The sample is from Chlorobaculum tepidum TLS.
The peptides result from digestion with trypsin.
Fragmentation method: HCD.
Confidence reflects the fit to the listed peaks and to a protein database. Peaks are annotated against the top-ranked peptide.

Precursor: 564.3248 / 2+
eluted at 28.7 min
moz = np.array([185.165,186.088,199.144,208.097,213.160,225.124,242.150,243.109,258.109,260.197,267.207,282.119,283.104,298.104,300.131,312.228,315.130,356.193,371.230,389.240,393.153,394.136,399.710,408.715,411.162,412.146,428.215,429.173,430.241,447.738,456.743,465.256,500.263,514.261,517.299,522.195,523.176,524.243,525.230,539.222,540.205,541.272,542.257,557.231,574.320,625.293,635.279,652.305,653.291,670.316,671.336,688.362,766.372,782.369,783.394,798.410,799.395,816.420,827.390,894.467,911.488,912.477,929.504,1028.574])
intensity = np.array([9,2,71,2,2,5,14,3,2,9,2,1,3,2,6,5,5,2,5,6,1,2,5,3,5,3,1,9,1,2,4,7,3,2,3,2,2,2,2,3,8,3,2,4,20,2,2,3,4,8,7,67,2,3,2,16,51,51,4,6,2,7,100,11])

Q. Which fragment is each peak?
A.
260.20	y2+ +IK
389.24	y3+ +E
517.30	y4+ +Q
574.32	y5+ +G
688.36	y6+ +N
816.42	y7+ +Q
408.72	y7++
929.50	y8+ +I
465.26	y8++
1028.57	y9+ +V
199.14	b2+ +VV
312.23	b3+ +I
371.23	y3-H2O+
671.34	y6-NH3+
798.41	y7-H2O+
799.40	y7-NH3+
399.71	y7-H2O++
911.49	y8-H2O+
912.48	y8-NH3+
456.74	y8-NH3++
185.17	internal VI-CO
186.09	internal GQ
213.16	internal VI
242.15	internal IQ
243.11	internal QN
258.11	internal QE
300.13	internal QNG
315.13	internal GQE
356.19	internal IQN
428.22	internal GQEI
429.17	internal NGQE

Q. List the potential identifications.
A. VVIQNGQEIK
Conf.: almost certain, 99%

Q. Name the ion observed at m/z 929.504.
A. The identity of the m/z 929.504 peak is y8+: the last 8 residues (IQNGQEIK), charge 1+.

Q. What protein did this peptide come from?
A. Citramalate synthase (leuA-1, Q8KES0), residues 401 to 410.